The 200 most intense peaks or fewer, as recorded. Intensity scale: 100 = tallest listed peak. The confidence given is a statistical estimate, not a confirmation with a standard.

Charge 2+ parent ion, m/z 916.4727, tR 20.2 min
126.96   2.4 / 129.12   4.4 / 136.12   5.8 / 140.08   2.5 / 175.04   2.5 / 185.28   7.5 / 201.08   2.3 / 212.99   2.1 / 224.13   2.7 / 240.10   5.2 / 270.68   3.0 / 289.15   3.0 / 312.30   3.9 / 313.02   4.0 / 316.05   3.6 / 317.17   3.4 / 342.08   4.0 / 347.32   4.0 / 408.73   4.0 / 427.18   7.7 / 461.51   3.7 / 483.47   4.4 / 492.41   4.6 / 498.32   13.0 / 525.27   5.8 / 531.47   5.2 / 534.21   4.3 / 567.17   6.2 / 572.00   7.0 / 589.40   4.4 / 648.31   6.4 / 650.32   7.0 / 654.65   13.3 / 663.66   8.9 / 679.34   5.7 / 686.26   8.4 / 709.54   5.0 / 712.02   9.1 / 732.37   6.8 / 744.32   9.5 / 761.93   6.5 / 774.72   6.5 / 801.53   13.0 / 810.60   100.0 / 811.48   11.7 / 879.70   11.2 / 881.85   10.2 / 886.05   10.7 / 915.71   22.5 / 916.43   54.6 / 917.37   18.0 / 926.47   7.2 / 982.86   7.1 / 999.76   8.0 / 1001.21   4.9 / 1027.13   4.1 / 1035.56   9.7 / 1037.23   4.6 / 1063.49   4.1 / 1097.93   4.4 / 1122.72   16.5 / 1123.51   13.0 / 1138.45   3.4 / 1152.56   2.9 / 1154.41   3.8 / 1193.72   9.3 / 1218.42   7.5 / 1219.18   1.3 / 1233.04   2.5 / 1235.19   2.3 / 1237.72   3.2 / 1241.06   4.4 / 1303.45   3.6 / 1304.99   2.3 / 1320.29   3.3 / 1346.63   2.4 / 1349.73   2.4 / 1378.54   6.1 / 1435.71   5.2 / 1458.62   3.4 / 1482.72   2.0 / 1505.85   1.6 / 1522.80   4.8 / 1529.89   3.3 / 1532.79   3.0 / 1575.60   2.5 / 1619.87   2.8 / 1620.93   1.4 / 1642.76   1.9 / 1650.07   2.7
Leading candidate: VLPSGGQASSTDTAVATAAK
Confidence in the match: almost certain, 99%
Modified residues: none
Formula: C76H130N22O30
Theoretical neutral mass: 1830.9323 Da
Precursor mass error: -0.8 ppm
Intensity explained: 30%
Bond coverage: 9 of 19
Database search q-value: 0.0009
Protein: NADH dehydrogenase [ubiquinone] 1 alpha subcomplex subunit 7 (ndufa7.L, A0A974DYD5)
Species: Xenopus laevis
Order not fixed by the main ion series: V1-L2, G5-Q7, S10-D12, T13-V15, A16-T17, A18-K20
Marked peaks:
810.60	y18++
1122.72	y12
801.53	y18-H2O++
1035.56	y11
1193.72	y13
185.28	a2
732.37	y8
761.93	y17++
1435.71	y16
1522.80	y17
483.47	a6
129.12	y1-H2O
461.51	y5
289.15	y3
1619.87	y18
1505.85	y17-NH3
1620.93	y18 iso1

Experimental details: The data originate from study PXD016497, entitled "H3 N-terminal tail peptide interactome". The biological source of the sample is Xenopus laevis. Sample details: material: egg extract; extract: biotinylated H3.3 N-terminal tail peptide pull-down, streptavidin beads. The digest was prepared with trypsin. MS instrument: Orbitrap Fusion | fragmentation: HCD. Fragment masses are of low resolution, good to about 0.5 m/z.